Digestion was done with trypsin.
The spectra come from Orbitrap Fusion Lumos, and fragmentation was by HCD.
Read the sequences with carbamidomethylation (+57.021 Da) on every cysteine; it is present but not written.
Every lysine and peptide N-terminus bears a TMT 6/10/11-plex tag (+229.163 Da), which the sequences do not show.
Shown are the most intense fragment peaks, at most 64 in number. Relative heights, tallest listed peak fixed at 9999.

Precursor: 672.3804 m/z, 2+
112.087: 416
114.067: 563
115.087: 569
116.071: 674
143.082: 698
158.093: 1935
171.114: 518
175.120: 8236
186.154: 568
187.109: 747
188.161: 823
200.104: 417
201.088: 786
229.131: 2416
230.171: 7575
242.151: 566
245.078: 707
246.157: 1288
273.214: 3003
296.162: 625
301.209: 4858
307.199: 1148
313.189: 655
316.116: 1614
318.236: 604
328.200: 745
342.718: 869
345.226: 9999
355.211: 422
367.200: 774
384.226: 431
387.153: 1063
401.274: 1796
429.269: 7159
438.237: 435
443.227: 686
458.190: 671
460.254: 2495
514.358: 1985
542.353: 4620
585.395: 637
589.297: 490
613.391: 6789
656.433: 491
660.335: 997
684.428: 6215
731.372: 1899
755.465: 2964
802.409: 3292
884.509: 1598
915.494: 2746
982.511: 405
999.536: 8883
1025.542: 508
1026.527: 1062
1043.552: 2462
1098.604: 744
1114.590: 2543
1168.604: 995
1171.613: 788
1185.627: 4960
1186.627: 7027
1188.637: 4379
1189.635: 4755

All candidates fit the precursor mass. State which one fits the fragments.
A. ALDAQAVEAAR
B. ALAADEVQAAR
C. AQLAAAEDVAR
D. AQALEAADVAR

C.

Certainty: almost certain
Explained peaks: 112.087 Imm-R-NH3 | 115.087 int AA-CO | 143.082 int AA | 158.093 y1-NH3 | 171.114 int VA | 175.120 y1 | 201.088 int AE | 229.131 y2-NH3 | 230.171 whole tag | 242.151 int QL | 245.078 int ED | 246.157 y2 | 273.214 a1 | 301.209 b1 | 313.189 int QLA | 316.116 int AED | 328.200 y3-NH3 | 345.226 y3 | 384.226 int QLAA | 387.153 int AAED | 401.274 a2 | 429.269 b2 | 443.227 y4-NH3 | 460.254 y4 | 514.358 a3 | 542.353 b3 | 585.395 a4 | 589.297 y5 | 613.391 b4 | 656.433 a5 | 660.335 y6 | 684.428 b5 | 731.372 y7 | 755.465 b6 | 802.409 y8 | 884.509 b7 | 915.494 y9 | 982.511 b8-NH3 | 999.536 b8 | 1025.542 y10-H2O | 1026.527 y10-NH3 | 1043.552 y10 | 1098.604 b9